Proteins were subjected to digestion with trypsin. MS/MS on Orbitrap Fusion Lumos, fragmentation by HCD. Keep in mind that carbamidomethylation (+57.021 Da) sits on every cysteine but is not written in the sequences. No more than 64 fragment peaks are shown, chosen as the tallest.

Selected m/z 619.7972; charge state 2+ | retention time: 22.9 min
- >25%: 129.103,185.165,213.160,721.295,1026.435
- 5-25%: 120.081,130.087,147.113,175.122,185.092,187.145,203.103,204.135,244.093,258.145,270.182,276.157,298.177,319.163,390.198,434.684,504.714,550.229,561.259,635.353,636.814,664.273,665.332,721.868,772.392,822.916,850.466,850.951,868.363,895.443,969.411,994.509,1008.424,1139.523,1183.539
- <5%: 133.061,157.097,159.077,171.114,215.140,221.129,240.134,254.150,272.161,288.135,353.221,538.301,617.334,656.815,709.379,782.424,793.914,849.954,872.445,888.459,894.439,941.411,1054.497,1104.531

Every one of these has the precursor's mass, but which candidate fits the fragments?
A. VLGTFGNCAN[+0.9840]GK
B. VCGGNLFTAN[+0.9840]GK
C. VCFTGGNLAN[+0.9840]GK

A, that is, VLGTFGNCAN[+0.9840]GK. The number of matched b and y ions is 14 for A, 5 for B and 6 for C.

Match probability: 99%
Peak identities: 185.165 -> a2; 1026.435 -> y10; 213.160 -> b2; 721.295 -> y7; 129.103 -> y1-18; 868.363 -> y8; 319.163 -> y3; 147.113 -> y1; 1008.424 -> y10-18; 204.135 -> y2; 244.093 -> internal AN[+0.9840]G; 120.081 -> F immonium; 550.229 -> y5; 130.087 -> y1-17; 270.182 -> b3; 390.198 -> y4; 969.411 -> y9; 1139.523 -> y11; 664.273 -> y6; 504.714 -> y10-18^2+; 561.259 -> y11-18^2+; 434.684 -> y8^2+; 254.150 -> internal LGT-18; 272.161 -> internal LGT; 159.077 -> internal GT; 171.114 -> internal LG; 353.221 -> b4-18